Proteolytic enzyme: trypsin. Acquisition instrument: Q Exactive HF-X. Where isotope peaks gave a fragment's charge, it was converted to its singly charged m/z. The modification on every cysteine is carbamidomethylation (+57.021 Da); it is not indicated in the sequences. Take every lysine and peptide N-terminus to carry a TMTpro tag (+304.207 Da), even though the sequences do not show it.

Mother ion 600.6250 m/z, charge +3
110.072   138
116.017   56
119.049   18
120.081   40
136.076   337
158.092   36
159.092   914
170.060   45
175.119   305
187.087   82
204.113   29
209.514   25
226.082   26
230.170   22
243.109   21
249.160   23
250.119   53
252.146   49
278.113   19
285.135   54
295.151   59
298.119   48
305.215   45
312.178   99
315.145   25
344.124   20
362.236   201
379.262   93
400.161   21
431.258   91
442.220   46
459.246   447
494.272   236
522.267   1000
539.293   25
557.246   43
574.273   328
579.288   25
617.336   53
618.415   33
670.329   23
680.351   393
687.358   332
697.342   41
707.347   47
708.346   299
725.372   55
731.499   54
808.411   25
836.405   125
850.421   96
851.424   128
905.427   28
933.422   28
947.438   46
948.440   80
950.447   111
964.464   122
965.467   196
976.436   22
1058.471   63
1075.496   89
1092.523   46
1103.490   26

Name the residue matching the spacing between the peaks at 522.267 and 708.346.
The spacing comes out at 186.079. That corresponds to tryptophan (W), residue mass 186.079.

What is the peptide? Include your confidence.
GCWQNYLDFHR (confident)

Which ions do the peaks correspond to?
110.072 (Imm-H), 120.081 (Imm-F), 136.076 (Imm-Y), 158.092 (y1-NH3+), 159.092 (Imm-W), 175.119 (y1+), 243.109 (int(QN)), 250.119 (int(NY-CO)), 278.113 (int(NY)), 285.135 (int(FH)), 295.151 (y2-NH3+), 305.215 (cleaved tag), 312.178 (y2+), 315.145 (int(WQ)), 362.236 (b1+), 400.161 (int(DFH)), 442.220 (y3-NH3+), 459.246 (y3+), 494.272 (a2+), 522.267 (b2+), 557.246 (y4-NH3+), 574.273 (y4+), 670.329 (y5-NH3+), 680.351 (a3+), 687.358 (y5+), 708.346 (b3+), 808.411 (a4+), 836.405 (b4+), 850.421 (y6+), 933.422 (b5-NH3+), 947.438 (y7-NH3+), 950.447 (b5+), 964.464 (y7+), 1075.496 (y8-NH3+), 1092.523 (y8+)

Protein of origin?
Cytochrome c oxidase subunit (LOC103052048, A0A9F2W9Y4), residues 29 to 39.

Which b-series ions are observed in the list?
b1, b2, b3, b4 and b5.

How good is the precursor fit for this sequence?
Calculation gives m/z 600.6251, hence an error of -0.1 ppm.

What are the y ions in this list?
y1, y2, y3, y4, y5, y6, y7 and y8.